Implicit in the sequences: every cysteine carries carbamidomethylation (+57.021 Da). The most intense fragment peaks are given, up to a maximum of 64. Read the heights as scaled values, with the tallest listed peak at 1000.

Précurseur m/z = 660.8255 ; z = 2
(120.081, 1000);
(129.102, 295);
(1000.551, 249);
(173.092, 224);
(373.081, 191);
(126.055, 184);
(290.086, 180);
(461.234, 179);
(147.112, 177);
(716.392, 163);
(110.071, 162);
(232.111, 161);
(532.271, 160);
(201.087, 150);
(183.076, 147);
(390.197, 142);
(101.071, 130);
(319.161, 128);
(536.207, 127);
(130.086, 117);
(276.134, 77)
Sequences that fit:
#1 EAFQEALAAAGDK [almost certain, 99%]
Modified residues: none | Elemental formula: C57H89N15O21 | Calculated mass: 1319.6357 Da | Explained intensity: 71% | Backbone bonds with an ion: 7 of 12 | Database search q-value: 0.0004 | Order not fixed by the main ion series: E1-A2, F3-E5, A6-L7, G11-D12
Annotation: Q immonium (101.071); F immonium (120.081); y1-H2O (129.102); y1-NH3 (130.086); y1 (147.112); a2 (173.092); b2-H2O (183.076); b2 (201.087); FQ internal (276.134); y3 (319.161); y4 (390.197); y5 (461.234); y6 (532.271); y8 (716.392)

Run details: The sample was taken from Rattus norvegicus. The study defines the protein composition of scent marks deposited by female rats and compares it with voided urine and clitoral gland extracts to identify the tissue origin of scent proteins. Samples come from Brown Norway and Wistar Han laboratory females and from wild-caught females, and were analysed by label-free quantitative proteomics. Scent marks, urine or clitoral gland extracts diluted in 25 mM ammonium bicarbonate, in-solution trypsin digestion; nanoLC C18 (50 cm) 3-40% acetonitrile gradient, Q Exactive or Q Exactive HF, DDA top-10 HCD, label-free quantification. Sample details: method: nanoLC-MS/MS, data-dependent acquisition, label-free. Proteins were proteolysed with trypsin.